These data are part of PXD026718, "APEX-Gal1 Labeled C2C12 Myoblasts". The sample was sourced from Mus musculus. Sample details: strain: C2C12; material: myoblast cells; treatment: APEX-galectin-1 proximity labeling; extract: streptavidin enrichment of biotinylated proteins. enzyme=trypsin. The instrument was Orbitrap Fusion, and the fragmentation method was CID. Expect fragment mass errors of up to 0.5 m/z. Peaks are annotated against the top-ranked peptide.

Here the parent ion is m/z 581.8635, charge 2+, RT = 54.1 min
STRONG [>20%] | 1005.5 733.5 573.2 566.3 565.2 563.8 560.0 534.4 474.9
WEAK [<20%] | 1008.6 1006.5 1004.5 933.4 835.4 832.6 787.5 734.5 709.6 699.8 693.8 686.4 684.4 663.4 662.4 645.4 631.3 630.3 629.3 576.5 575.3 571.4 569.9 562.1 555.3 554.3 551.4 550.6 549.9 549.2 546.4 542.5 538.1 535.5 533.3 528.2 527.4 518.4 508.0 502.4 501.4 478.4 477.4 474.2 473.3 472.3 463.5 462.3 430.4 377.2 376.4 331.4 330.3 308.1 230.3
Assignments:
- b1, 331.4
- y1, 376.4
- b2, 430.4
- a3, 473.3
- y2, 477.4
- y2 M+1, 478.4
- b3, 501.4
- y3, 534.4
- y3 M+1, 535.5
- parent-H2O²⁺, 573.2
- y4-NH3, 645.4
- y4, 662.4
- b5, 686.4
- y5, 733.5
- y5 M+1, 734.5
- b6, 787.5
- y6, 832.6
ID: (tmt)-TVAQGTK(tmt) (very high, 99%)
Modified residues: a TMT 6/10/11-plex tag on the N-terminus and a TMT 6/10/11-plex tag on K7; Formula: C45[13C]8H93N11[15N]2O15; Precursor error: +0.1 ppm; Share of listed intensity explained: 37%; Bonds covered: 6 of 6; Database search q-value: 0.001; Measured neutral mass: 1161.712 Da; Residues whose order the peaks leave open: none